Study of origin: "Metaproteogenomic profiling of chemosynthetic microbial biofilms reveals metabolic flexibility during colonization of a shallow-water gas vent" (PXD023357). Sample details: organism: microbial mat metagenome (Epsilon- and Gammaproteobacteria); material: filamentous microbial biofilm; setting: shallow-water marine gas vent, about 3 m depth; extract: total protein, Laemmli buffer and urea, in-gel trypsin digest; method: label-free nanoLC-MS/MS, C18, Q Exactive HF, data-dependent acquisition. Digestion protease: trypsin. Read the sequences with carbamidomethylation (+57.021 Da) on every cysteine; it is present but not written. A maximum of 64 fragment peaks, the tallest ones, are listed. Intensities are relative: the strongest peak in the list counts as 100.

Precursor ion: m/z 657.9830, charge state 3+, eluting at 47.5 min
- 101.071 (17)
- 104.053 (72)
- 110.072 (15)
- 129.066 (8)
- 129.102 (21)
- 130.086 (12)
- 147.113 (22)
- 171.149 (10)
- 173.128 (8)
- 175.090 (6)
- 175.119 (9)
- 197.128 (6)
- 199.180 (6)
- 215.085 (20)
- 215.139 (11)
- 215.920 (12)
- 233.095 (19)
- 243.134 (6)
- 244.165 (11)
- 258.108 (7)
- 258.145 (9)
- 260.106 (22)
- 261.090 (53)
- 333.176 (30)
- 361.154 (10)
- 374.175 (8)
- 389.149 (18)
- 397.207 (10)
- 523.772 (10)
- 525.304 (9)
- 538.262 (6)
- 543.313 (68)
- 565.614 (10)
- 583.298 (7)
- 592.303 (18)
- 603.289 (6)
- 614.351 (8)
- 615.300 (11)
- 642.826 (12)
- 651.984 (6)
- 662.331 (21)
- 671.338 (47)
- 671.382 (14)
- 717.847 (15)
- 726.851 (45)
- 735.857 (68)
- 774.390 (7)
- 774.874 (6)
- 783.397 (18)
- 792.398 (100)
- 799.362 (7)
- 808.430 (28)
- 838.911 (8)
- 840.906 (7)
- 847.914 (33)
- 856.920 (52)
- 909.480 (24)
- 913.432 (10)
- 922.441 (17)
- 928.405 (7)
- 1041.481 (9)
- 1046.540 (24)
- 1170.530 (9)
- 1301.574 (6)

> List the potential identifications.
GAMELEGTHHTHGAPLGEK
Posterior probability: 0.99

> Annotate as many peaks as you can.
101.071	a2+
104.053	M immonium
110.072	H immonium
129.066	b2+
129.102	y1-H2O+
130.086	y1-NH3+
147.113	y1+
215.139	internal-EL-CO
233.095	internal-ME-CO
243.134	internal-EL
258.145	y2-H2O+
260.106	b3+
261.090	internal-ME
333.176	y3+
361.154	a4+
374.175	internal-MEL
389.149	b4+
397.207	internal-PLGE
523.772	y10++
525.304	y5-H2O+
543.313	y5+
583.298	y11-H2O++
592.303	y11++
614.351	y6+
615.300	y17+++
642.826	y12++
651.984	precursor-H2O+++
662.331	y13-H2O++
671.338	y13++
726.851	y14-H2O++
735.857	y14++
783.397	y15-H2O++
792.398	y15++
808.430	y8+
847.914	y16-H2O++
856.920	y16++
909.480	y9+
922.441	y17++
1046.540	y10+
1301.574	b12+